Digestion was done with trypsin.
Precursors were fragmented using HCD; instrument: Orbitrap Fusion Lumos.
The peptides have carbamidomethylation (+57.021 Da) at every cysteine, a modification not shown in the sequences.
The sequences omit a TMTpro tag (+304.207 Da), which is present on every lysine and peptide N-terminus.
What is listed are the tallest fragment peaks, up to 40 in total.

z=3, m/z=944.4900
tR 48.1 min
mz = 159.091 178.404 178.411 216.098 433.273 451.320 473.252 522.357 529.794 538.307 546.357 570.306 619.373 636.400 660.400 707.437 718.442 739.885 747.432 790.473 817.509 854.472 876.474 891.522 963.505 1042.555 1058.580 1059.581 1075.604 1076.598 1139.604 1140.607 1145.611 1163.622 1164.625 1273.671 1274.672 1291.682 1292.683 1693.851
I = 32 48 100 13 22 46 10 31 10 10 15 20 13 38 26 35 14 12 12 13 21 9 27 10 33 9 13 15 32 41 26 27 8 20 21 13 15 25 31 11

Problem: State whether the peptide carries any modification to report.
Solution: Yes, the peptide bears oxidation on M16.

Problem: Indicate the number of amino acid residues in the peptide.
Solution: The peptide has 20 residues.

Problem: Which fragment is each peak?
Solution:
  451.32 y1 +K
  522.36 y2 +A
  636.40 y3 +N
  707.44 y4 +A
  854.47 y5 +M[Oxidation]
  1042.56 y7 +ST
  1139.60 y8 +P
  570.31 y8^2+
  433.27 b1 +Q
  546.36 b2 +L
  660.40 b3 +N
  747.43 b4 +S
  876.47 b5 +E
  963.51 b6 +S
  1076.60 b7 +L
  1163.62 b8 +S
  1291.68 b9 +Q
  619.37 y3-NH3
  790.47 y5-CH4SO
  891.52 y6-CH4SO
  1075.60 y8-CH4SO
  538.31 y8-CH4SO^2+
  1058.58 b7-H2O
  1145.61 b8-H2O
  1273.67 b9-H2O
  216.10 SQ internal
  159.09 W immonium
  1059.58 b7-H2O iso1
  1140.61 y8 iso1
  1164.63 b8 iso1
  1274.67 b9-H2O iso1
  1292.68 b9 iso1

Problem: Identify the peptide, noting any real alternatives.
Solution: {"QLNSESLSQWTNPSTM[Oxidation]ANAK": "high, 99%"}